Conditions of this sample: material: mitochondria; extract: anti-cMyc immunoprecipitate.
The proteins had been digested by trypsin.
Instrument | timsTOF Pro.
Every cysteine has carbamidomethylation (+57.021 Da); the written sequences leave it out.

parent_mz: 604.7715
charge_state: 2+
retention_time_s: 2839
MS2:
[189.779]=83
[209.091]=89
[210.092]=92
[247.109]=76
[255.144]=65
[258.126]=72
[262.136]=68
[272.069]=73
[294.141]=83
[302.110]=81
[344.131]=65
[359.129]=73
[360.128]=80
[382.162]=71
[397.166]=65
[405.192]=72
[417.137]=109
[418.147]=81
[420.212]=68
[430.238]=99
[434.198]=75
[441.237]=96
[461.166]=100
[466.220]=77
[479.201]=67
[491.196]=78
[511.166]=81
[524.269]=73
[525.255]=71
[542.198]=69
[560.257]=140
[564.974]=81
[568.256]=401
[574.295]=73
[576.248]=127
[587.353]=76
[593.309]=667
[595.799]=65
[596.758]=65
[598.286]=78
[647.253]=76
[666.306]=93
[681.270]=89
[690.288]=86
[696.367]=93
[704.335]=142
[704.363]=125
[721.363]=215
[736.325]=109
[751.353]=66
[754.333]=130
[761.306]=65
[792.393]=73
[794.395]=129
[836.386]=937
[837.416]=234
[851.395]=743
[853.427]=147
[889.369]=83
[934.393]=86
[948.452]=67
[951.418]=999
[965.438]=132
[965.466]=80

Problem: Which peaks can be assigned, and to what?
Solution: 255.144 = y2-NH3 | 258.126 = b2 | 430.238 = y4 | 560.257 = y9-H2O++ | 593.309 = y5 | 704.335 = y6-NH3 | 721.363 = y6 | 836.386 = y7 | 934.393 = y8-NH3 | 951.418 = y8

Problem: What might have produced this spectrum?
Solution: {"AWDDQYASPR": 0.99}